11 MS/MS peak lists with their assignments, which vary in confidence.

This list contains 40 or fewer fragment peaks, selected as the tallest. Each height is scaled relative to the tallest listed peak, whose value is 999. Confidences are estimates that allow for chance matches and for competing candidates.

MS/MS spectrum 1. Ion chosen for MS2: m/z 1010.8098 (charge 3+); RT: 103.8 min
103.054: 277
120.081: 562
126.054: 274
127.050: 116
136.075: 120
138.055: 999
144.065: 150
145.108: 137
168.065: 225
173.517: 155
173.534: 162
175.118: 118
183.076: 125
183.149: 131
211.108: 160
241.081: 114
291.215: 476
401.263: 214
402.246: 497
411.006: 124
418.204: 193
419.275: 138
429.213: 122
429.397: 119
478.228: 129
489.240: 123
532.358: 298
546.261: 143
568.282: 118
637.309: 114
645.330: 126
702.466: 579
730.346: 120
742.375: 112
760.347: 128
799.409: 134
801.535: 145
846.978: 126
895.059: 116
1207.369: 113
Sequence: [iTRAQ4plex]-LEEEDEDEEDGESGC[Carbamidomethyl]TFLVGLIQK[iTRAQ4plex] with an M+1 precursor (fairly confident, 90%)
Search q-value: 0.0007; Source protein: Calpain-2 catalytic subunit (CAPN2, P17655); Order not fixed by the main ion series: L1-E4, E6-L18, G20-L21
Ion assignments:
702.466 → y5
120.081 → Imm-F
402.246 → y2-NH3
291.215 → y1
532.358 → y3
401.263 → y2-H2O
801.535 → y6
419.275 → y2
145.108 → tag ion
760.347 → b5
645.330 → b4

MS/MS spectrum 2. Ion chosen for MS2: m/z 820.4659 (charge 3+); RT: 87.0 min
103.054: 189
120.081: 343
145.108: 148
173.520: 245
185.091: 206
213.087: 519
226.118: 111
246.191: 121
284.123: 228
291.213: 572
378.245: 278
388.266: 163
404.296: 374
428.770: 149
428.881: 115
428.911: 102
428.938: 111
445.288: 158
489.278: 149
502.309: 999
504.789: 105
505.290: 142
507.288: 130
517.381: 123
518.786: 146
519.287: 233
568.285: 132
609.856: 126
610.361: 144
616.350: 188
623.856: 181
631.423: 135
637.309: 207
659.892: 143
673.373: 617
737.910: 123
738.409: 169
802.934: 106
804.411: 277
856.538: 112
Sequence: [iTRAQ4plex]-VFD[Dehydrated]EFK[iTRAQ4plex]PLVEEPQNLIK[iTRAQ4plex] (tentative, 50%) / [iTRAQ4plex]-VFDE[Dehydrated]FK[iTRAQ4plex]PLVEEPQNLIK[iTRAQ4plex] (tentative, 40%)
Source protein: Albumin (ALB, P02768)
Ion assignments for the first candidate:
291.213 → y1
404.296 → y2
120.081 → Imm-F
623.856 → b8^2
738.409 → b10^2 M+1
428.770 → y6^2
145.108 → tag ion
518.786 → b6^2
631.423 → y4
737.910 → b10^2
517.381 → y3
856.538 → y6

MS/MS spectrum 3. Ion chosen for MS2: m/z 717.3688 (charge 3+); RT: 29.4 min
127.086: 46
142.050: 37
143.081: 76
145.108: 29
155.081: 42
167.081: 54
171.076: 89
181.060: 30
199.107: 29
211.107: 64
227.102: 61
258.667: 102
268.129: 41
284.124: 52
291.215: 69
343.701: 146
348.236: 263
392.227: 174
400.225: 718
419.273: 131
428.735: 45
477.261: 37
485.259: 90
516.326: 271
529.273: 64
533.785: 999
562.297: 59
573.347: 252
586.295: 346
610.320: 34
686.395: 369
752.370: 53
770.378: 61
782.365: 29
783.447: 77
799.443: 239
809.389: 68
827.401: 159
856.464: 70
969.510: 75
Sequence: [iTRAQ4plex]-TGP[Oxidation]P[Oxidation]GPSGISGPP[Oxidation]GP[Oxidation]P[Oxidation]GPAGK[iTRAQ4plex] (leaning, 70%)
Ion assignments:
533.785 → y10^2
400.225 → y7^2
686.395 → y6
586.295 → b5
516.326 → y4
348.236 → y2
573.347 → y5
799.443 → y7
827.401 → b8
343.701 → y6^2
419.273 → y3
258.667 → y4^2
485.259 → y9^2
171.076 → internal-GP[Oxidation]
143.081 → internal-GP[Oxidation]-CO
969.510 → y9
856.464 → y8
291.215 → y1
809.389 → b8-H2O
529.273 → b4
211.107 → internal-PP[Oxidation]
227.102 → internal-P[Oxidation]P[Oxidation]
770.378 → b7
562.297 → y11^2
752.370 → b7-H2O
284.124 → internal-GP[Oxidation]P[Oxidation]
127.086 → internal-GP-CO
428.735 → y8^2
155.081 → internal-GP
268.129 → internal-P[Oxidation]GP
145.108 → tag ion
199.107 → internal-P[Oxidation]P[Oxidation]-CO

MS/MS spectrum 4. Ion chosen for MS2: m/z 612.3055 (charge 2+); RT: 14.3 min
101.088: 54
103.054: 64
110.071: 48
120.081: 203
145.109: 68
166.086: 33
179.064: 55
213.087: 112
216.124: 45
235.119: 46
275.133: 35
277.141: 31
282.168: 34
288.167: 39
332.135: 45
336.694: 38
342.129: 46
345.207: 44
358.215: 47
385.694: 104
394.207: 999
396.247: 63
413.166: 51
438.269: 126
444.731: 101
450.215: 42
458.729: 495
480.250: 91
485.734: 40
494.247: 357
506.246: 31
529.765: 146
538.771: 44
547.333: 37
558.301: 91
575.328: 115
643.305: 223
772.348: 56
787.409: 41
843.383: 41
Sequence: [iTRAQ4plex]-HRHPDEAAF (confident, 99%)
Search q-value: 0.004; Source protein: Fibrinogen alpha chain (FGA, P02671); Specificity: one end was not made by the enzyme; Order not fixed by the main ion series: none
Ion assignments:
394.207 → b5^2
458.729 → b6^2
494.247 → b7^2
120.081 → Imm-F
529.765 → b8^2
438.269 → b2
575.328 → b3
213.087 → internal-PD
385.694 → b5-NH3^2
558.301 → b3-NH3
145.109 → tag ion
413.166 → internal-PDEA
110.071 → Imm-H
235.119 → internal-HP
342.129 → internal-PDE
450.215 → b6-NH3^2
787.409 → b5
485.734 → b7-NH3^2
336.694 → b4^2
547.333 → a3
282.168 → b1
166.086 → y1
506.246 → internal-RHPD

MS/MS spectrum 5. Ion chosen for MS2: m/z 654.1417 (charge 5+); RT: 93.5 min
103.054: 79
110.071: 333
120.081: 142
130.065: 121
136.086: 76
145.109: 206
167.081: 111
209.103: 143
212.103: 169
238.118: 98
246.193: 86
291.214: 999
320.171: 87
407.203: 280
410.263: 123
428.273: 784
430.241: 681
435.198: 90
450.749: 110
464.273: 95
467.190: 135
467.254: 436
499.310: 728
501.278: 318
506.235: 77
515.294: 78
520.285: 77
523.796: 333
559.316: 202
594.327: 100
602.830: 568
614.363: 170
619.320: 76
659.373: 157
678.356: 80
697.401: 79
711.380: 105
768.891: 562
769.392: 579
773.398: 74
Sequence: [iTRAQ4plex]-VADALTNAVAHVDDMPNALSALSD[Dehydrated]LHAHK[iTRAQ4plex] (doubtful, 25%) / [iTRAQ4plex]-VADALTNAVAHVDDMPNALSALS[Dehydrated]DLHAHK[iTRAQ4plex] (doubtful, 10%)
Ion assignments for the first candidate:
291.214 → y1
428.273 → y2
499.310 → y3
430.241 → b3
769.392 → b14^2 M+1
602.830 → y10^2
768.891 → b14^2
467.254 → y7^2
523.796 → y8^2
110.071 → Imm-H
501.278 → b4
145.109 → tag ion
559.316 → y9^2
614.363 → b5
212.103 → internal-PN
659.373 → y11^2
209.103 → internal-AH
467.190 → internal-HVDD
410.263 → y2-H2O
711.380 → b13^2
435.198 → internal-SD[Dehydrated]LH
697.401 → b6-H2O

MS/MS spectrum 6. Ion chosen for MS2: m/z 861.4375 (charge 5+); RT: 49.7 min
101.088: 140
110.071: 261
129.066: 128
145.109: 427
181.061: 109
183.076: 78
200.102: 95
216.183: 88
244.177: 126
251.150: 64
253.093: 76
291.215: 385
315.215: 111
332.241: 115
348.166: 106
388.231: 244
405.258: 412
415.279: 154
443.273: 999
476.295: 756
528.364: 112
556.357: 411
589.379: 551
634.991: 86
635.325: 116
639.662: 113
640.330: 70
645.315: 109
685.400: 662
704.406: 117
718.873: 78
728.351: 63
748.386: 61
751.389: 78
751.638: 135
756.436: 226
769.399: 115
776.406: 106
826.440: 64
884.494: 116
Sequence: no reliable match

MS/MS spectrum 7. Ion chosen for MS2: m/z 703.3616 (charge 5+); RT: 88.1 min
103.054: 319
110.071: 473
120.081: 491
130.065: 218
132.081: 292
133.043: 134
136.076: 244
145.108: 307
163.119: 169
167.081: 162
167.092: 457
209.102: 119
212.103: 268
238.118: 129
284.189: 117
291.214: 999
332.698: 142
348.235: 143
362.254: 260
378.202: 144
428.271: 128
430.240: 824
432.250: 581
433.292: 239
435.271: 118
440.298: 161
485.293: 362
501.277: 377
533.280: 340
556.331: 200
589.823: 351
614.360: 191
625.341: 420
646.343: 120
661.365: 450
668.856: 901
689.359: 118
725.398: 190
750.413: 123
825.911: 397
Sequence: unassigned

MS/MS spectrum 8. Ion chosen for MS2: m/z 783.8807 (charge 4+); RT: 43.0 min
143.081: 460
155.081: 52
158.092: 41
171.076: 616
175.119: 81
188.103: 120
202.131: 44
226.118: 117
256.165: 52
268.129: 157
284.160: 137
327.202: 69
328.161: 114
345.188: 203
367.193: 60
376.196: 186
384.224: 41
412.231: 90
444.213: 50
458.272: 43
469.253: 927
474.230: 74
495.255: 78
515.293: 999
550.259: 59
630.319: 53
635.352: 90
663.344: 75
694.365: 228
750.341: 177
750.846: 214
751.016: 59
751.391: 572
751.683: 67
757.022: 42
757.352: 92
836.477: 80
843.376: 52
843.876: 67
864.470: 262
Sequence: [iTRAQ4plex]-GPP[Oxidation]GPQGLP[Oxidation]GLAGTAGEP[Oxidation]GRDGNP[Oxidation]GSDGLP[Oxidation]GR (tentative, 40%)
Ion assignments:
515.293 → y5
469.253 → b4
171.076 → internal-P[Oxidation]G
751.391 → b7
143.081 → internal-P[Oxidation]G-CO
864.470 → b8
694.365 → b6
750.846 → y15^2 M+1
345.188 → y3
750.341 → y15^2
268.129 → internal-PP[Oxidation]G
284.160 → internal-GLP[Oxidation]
226.118 → internal-PQ
328.161 → y3-NH3
757.352 → y8-NH3
412.231 → b3
175.119 → y1
836.477 → a8
843.876 → y17^2 M+1
550.259 → internal-PP[Oxidation]GPQG
630.319 → y6
155.081 → internal-GP
843.376 → y17^2
444.213 → y9^2
202.131 → b1
458.272 → y4
757.022 → y24^3
158.092 → y1-NH3

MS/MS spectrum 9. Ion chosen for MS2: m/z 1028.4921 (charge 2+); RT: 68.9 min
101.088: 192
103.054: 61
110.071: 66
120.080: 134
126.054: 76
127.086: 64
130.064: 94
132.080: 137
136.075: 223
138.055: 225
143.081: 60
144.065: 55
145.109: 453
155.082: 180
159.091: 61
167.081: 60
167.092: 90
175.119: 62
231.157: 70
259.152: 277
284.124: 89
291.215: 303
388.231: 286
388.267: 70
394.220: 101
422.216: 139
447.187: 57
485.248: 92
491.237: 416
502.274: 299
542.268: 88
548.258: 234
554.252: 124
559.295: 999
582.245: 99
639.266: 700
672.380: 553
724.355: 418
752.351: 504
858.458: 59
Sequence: [iTRAQ4plex]-NYC[Carbamidomethyl]GLPGEYWLGND[Dehydrated]K[iTRAQ4plex] (fairly confident, 90%)
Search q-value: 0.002; Source protein: Fibrinogen beta chain (FGB, P02675); Order not fixed by the main ion series: P6-Y9
Ion assignments:
559.295 → y4
639.266 → b4
672.380 → y5
752.351 → b5
145.109 → tag ion
724.355 → a5
291.215 → y1
502.274 → y3
388.231 → y2
259.152 → b1
136.075 → Imm-Y
155.082 → internal-PG
422.216 → b2
554.252 → a3
394.220 → a2
582.245 → b3
485.248 → y3-NH3
284.124 → internal-PGE
542.268 → y4-NH3
231.157 → a1
127.086 → internal-PG-CO
159.091 → Imm-W
858.458 → y6
447.187 → internal-PGEY

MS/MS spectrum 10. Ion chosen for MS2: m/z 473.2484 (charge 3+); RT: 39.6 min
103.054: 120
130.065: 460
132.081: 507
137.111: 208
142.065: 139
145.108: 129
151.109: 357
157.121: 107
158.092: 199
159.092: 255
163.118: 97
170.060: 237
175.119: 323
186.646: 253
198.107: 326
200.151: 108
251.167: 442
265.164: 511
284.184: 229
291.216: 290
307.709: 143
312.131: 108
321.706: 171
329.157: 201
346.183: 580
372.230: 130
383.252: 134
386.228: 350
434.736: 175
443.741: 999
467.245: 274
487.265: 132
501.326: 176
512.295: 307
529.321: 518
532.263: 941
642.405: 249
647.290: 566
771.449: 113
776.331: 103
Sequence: [iTRAQ4plex]-RVELEDWNGR (confident, 99%)
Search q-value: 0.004; Source protein: Fibrinogen gamma chain (FGG, P02679); Specificity: one end was not made by the enzyme; Order not fixed by the main ion series: V2-E3, N8-G9
Ion assignments:
443.741 → b6^2
532.263 → y4
346.183 → y3
647.290 → y5
529.321 → b3
265.164 → b3^2
151.109 → b1^2
386.228 → b5^2
175.119 → y1
512.295 → b3-NH3
467.245 → prec-H2O^3
159.092 → Imm-W
642.405 → b4
329.157 → y3-NH3
158.092 → y1-NH3
501.326 → a3
434.736 → b6-H2O^2
321.706 → b4^2
383.252 → b2-NH3
145.108 → tag ion
771.449 → b5
776.331 → y6

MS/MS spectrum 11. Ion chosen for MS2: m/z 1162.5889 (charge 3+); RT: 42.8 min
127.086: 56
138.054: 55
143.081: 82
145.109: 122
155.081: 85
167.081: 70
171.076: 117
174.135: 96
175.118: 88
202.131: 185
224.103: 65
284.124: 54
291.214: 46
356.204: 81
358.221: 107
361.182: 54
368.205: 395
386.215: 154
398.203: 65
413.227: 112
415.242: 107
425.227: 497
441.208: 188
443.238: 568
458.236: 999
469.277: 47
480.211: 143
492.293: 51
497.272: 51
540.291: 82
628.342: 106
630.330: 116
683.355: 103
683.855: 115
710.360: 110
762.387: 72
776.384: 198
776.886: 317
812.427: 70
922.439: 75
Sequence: [iTRAQ4plex]-GPSGPP[Oxidation]GPDGNK[iTRAQ4plex]GEP[Oxidation]GVVGAVGTAGPSGPSGLPGER (doubtful, 35%)
Ion assignments:
458.236 → y4
443.238 → b4
425.227 → b4-H2O
368.205 → b3-H2O
776.886 → b14^2 M+1
776.384 → b14^2
441.208 → y4-NH3
202.131 → b1
386.215 → b3
480.211 → internal-PP[Oxidation]GPD
145.109 → tag ion
171.076 → internal-P[Oxidation]G
683.855 → b12^2 M+1
710.360 → b7
358.221 → a3
415.242 → a4
628.342 → y6
683.355 → b12^2
174.135 → a1
175.118 → y1
155.081 → internal-GP
143.081 → internal-P[Oxidation]G-CO
540.291 → b5
922.439 → b9
812.427 → y8
398.203 → y8-NH3^2
127.086 → internal-GP-CO
361.182 → y3
284.124 → internal-PGE
497.272 → internal-P[Oxidation]GVVGA

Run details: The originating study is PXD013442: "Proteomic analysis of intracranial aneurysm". The sample is from Homo sapiens. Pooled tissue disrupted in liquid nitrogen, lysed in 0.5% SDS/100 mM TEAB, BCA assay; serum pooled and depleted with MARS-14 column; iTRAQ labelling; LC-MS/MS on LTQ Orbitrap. Proteins were cut into peptides with trypsin. Measured on LTQ Orbitrap (HCD).